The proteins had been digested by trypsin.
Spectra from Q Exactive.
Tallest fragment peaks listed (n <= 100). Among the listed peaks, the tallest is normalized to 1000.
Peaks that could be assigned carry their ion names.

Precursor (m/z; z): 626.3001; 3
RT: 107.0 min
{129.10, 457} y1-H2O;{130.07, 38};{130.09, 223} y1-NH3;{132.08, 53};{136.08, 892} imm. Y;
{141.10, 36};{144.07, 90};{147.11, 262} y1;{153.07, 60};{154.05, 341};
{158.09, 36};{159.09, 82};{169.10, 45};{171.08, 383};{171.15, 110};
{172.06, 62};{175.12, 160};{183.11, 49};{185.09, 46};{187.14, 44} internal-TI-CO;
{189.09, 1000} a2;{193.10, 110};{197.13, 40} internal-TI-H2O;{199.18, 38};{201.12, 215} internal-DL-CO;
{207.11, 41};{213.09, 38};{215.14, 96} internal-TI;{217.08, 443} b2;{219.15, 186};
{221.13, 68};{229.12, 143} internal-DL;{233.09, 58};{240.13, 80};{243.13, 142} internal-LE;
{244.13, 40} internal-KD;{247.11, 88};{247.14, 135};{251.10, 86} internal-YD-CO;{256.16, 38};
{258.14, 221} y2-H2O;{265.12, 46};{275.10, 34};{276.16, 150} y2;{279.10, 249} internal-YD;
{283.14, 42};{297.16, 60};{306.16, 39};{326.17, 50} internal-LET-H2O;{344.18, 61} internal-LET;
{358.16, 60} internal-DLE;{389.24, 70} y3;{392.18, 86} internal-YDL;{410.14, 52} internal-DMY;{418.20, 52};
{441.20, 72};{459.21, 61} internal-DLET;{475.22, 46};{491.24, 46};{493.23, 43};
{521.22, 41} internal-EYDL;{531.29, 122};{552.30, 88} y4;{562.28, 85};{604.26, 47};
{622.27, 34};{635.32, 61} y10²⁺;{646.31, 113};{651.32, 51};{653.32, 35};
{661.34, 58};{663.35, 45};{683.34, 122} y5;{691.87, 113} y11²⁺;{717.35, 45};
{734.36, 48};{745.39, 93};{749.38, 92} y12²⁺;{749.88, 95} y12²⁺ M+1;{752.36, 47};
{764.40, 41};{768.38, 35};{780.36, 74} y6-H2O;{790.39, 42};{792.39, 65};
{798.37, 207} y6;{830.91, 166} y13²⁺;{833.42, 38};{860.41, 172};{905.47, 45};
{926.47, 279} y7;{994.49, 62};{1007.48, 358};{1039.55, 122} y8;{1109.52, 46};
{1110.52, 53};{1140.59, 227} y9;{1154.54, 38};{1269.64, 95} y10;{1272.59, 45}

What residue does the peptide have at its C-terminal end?
Lysine [K].

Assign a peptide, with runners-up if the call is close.
SEYDLETIKDMYLEK
How sure: 99%